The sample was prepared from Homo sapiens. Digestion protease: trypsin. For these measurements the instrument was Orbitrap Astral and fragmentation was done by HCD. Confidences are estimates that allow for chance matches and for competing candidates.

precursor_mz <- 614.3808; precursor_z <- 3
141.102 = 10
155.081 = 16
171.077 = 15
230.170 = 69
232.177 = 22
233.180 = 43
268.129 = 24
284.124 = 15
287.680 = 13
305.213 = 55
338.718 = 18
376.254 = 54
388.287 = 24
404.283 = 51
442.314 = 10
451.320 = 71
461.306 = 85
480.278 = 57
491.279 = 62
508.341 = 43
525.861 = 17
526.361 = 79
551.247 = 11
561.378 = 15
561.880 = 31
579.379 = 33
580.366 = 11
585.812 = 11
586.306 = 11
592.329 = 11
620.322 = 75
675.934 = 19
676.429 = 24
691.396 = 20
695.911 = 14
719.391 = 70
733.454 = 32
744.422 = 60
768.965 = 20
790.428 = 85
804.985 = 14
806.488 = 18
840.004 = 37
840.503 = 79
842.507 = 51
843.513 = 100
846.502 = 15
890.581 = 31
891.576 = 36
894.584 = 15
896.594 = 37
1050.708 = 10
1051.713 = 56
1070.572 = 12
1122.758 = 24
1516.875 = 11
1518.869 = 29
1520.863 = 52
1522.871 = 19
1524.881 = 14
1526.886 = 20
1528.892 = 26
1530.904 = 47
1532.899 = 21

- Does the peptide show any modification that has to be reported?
  Yes, specifically a TMTpro tag on the N-terminus, a TMTpro tag on K8 and a TMTpro tag on K9.

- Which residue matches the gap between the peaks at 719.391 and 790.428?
  Delta = 71.037; match: alanine (A) (residue mass 71.037).

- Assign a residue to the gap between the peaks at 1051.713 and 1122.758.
  The gap equals 71.045 and corresponds to alanine (A), which has a residue mass of 71.037.

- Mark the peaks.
  790.43 (b5); 526.36 (y4^2); 620.32 (b3); 451.32 (y1); 719.39 (b4); 491.28 (b2); 1051.71 (y4); 305.21 (whole tag); 376.25 (b1); 733.45 (y8^2); 561.88 (y5^2); 1122.76 (y5); 691.40 (a4); 675.93 (y7^2); 695.91 (b8^2); 592.33 (a3); 442.31 (y2^2)

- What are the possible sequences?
  (+304.21)-ADEVAPAK(+304.21)K(+304.21)
How sure: near certain, 99%

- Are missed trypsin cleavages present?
  1 altogether: after K8.

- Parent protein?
  ATP-citrate synthase (ACLY, P53396), residues 461 to 469.

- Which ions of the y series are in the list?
  y1, y2, y4, y5, y7 and y8.

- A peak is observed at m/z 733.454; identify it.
  m/z 733.454 is y8^2: the last 8 residues (DEVAPAKK), charge 2+.